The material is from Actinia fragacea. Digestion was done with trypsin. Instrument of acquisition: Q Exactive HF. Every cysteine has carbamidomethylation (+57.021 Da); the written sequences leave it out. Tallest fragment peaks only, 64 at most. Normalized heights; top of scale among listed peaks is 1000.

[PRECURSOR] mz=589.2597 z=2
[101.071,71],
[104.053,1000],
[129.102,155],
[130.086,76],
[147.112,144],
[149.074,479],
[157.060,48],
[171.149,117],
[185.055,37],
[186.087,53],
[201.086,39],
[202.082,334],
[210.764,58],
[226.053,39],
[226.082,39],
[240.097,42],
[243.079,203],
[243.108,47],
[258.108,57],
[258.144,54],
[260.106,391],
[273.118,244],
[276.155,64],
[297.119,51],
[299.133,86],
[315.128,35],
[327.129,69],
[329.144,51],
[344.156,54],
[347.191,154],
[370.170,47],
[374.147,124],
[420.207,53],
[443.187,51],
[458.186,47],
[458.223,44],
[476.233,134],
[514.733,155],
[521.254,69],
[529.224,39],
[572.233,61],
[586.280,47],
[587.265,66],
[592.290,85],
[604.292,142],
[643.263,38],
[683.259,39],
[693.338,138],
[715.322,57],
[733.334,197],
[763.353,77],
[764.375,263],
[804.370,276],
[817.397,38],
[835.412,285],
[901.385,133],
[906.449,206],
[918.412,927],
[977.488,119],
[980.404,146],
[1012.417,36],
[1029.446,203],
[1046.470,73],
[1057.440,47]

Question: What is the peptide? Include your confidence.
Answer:
* MQNAEQEAEK - 0.99

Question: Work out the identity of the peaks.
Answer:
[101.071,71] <imm Q>,
[104.053,1000] <imm M>,
[129.102,155] <y1-H2O>,
[130.086,76] <y1-NH3>,
[147.112,144] <y1>,
[149.074,479] <?>,
[157.060,48] <?>,
[171.149,117] <?>,
[185.055,37] <?>,
[186.087,53] <internal-NA>,
[201.086,39] <internal-AE>,
[202.082,334] <?>,
[210.764,58] <?>,
[226.053,39] <?>,
[226.082,39] <?>,
[240.097,42] <internal-EQ-H2O>,
[243.079,203] <b2-NH3>,
[243.108,47] <internal-QN>,
[258.108,57] <internal-EQ>,
[258.144,54] <y2-H2O>,
[260.106,391] <b2>,
[273.118,244] <?>,
[276.155,64] <y2>,
[297.119,51] <internal-NAE-H2O>,
[299.133,86] <?>,
[315.128,35] <internal-NAE>,
[327.129,69] <?>,
[329.144,51] <internal-AEQ>,
[344.156,54] <?>,
[347.191,154] <y3>,
[370.170,47] <?>,
[374.147,124] <b3>,
[420.207,53] <?>,
[443.187,51] <internal-QNAE>,
[458.186,47] <internal-AEQE>,
[458.223,44] <y4-H2O>,
[476.233,134] <y4>,
[514.733,155] <y9-H2O^2>,
[521.254,69] <?>,
[529.224,39] <?>,
[572.233,61] <?>,
[586.280,47] <y5-H2O>,
[587.265,66] <y5-NH3>,
[592.290,85] <?>,
[604.292,142] <y5>,
[643.263,38] <?>,
[683.259,39] <?>,
[693.338,138] <?>,
[715.322,57] <y6-H2O>,
[733.334,197] <y6>,
[763.353,77] <?>,
[764.375,263] <?>,
[804.370,276] <y7>,
[817.397,38] <?>,
[835.412,285] <?>,
[901.385,133] <y8-NH3>,
[906.449,206] <?>,
[918.412,927] <y8>,
[977.488,119] <?>,
[980.404,146] <?>,
[1012.417,36] <?>,
[1029.446,203] <y9-NH3>,
[1046.470,73] <y9>,
[1057.440,47] <?>

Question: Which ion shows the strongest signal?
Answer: Peak at m/z 104.053, assigned imm M: the immonium ion of methionine.

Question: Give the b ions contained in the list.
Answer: b2 and b3.

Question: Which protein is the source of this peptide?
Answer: Rootletin-like isoform X1 (LOC116290534, A0A6P8HCS5, Actinia tenebrosa), residues 1729 to 1738.

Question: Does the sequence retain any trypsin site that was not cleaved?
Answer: No missed sites.